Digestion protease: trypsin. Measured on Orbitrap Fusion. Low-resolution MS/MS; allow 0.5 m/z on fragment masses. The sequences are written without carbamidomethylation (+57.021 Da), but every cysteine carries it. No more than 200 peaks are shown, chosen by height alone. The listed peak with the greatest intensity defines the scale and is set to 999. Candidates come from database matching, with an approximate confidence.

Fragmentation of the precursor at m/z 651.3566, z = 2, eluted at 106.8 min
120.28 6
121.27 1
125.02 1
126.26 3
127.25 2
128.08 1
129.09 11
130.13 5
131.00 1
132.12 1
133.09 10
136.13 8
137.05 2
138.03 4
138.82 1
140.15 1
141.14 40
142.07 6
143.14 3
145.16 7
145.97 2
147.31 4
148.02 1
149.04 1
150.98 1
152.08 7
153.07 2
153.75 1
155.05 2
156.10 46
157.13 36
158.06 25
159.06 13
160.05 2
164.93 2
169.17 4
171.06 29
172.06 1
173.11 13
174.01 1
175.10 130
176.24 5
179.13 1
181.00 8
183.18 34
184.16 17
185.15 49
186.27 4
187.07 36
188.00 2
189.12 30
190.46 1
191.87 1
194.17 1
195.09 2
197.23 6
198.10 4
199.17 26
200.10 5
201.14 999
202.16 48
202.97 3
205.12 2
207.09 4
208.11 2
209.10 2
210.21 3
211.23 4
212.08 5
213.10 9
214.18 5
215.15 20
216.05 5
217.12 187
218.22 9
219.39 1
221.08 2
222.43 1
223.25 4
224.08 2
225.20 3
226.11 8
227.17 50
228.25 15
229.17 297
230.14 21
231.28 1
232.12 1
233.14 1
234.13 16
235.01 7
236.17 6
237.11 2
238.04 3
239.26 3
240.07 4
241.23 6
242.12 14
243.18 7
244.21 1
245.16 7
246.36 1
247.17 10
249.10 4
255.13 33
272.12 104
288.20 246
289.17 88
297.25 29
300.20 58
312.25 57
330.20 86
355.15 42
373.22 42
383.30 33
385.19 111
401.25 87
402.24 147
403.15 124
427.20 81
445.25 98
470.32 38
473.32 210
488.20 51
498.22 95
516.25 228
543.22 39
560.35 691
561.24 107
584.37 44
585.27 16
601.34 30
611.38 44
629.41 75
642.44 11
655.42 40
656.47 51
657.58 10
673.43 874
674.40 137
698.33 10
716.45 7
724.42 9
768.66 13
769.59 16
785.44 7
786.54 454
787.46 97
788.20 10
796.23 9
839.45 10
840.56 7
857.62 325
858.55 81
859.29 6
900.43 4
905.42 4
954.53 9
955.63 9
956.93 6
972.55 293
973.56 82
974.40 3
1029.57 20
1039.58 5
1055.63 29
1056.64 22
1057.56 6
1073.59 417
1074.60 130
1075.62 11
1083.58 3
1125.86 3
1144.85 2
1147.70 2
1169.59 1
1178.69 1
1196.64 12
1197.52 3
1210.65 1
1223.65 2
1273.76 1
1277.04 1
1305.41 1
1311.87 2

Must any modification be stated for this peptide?
No modification to report.

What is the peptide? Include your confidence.
DITDALLSALNR
Chance of being right: 0.99

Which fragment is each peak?
175.10 [y1], 289.17 [y2], 402.24 [y3], 473.32 [y4], 560.35 [y5], 673.43 [y6], 786.54 [y7], 857.62 [y8], 972.55 [y9], 1073.59 [y10], 229.17 [b2], 330.20 [b3], 445.25 [b4], 516.25 [b5], 629.41 [b6], 272.12 [y2-NH3], 543.22 [y5-NH3], 655.42 [y6-H2O], 656.47 [y6-NH3], 1055.63 [y10-H2O], 312.25 [b3-H2O], 427.20 [b4-H2O], 498.22 [b5-H2O], 611.38 [b6-H2O], 201.14 [a2], 488.20 [a5], 601.34 [a6], 561.24 [y5 M+1], 657.58 [y6-NH3 M+1], 674.40 [y6 M+1], 787.46 [y7 M+1], 858.55 [y8 M+1], 973.56 [y9 M+1], 1074.60 [y10 M+1]

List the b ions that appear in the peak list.
b2, b3, b4, b5 and b6.